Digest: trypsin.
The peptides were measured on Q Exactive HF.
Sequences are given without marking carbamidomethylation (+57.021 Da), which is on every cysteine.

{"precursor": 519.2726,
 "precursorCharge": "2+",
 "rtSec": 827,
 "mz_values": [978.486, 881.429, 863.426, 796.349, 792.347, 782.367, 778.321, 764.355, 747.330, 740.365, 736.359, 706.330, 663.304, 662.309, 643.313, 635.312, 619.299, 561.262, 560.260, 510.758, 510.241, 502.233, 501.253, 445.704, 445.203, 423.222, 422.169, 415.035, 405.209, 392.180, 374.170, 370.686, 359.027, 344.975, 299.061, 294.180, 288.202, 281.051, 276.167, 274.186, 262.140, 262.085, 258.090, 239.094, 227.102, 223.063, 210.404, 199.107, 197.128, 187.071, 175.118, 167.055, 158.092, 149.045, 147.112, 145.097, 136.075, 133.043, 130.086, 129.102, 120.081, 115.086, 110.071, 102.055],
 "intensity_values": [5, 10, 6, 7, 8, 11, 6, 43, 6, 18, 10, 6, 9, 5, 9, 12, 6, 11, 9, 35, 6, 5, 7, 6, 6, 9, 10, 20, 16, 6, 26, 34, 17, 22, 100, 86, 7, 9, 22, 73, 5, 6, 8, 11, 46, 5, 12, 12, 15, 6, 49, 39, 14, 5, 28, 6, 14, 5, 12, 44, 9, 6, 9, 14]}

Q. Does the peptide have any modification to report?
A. No reportable modification.

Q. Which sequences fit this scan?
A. RVSYEEVR
Conf.: near certain, 99%

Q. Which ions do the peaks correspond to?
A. 274.186: y2+ | 175.118: y1+ | 764.355: b6+ | 510.758: prec-NH3++ | 374.170: b6-NH3++ | 158.092: y1-NH3+ | 136.075: immonium Y | 102.055: immonium E | 635.312: b5+ | 782.367: y6+ | 881.429: y7+ | 736.359: a6+ | 863.426: b7+ | 747.330: b6-NH3+

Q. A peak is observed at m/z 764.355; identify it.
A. The signal at m/z 764.355 is annotated b6+: the first 6 residues (RVSYEE), charge 1+.

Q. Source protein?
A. Synaptic functional regulator FMR1-like (LOC116294083, A0A6P8HXS9, Actinia tenebrosa), residues 41 to 48.